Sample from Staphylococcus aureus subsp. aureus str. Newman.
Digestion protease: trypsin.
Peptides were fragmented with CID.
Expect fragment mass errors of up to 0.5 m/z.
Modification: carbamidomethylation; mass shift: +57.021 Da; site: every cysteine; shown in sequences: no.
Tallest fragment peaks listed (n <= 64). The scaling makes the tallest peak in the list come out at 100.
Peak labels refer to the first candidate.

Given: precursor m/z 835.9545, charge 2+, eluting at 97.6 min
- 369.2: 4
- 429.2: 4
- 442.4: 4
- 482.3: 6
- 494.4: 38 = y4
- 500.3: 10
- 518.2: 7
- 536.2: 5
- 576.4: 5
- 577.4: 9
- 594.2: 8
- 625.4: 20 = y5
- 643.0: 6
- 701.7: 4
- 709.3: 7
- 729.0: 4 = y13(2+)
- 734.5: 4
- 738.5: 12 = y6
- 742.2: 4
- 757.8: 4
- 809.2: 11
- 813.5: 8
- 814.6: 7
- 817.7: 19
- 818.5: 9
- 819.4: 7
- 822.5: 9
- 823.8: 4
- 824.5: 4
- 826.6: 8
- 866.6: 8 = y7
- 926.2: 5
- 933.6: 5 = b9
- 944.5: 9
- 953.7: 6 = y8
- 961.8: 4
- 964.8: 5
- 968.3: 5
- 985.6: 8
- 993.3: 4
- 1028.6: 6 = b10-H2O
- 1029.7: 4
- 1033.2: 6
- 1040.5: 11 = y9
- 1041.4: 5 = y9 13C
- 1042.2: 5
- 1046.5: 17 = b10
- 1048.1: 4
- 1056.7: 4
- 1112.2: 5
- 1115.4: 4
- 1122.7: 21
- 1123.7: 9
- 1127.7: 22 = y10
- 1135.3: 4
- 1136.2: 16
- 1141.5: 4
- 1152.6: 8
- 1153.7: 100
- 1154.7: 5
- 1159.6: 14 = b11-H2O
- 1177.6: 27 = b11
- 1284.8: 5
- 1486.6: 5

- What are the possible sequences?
  TLESISSSQIMPVIR[Label:13C(6)15N(4)]
Certainty: high, 99%

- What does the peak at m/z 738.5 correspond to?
  The annotation at m/z 738.5 is y6, which stands for the last 6 residues (IMPVIR), charge 1+.

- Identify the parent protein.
  UPF0354 protein NWMN_1636 (NWMN_1636, A6QHS6), residues 78 to 92.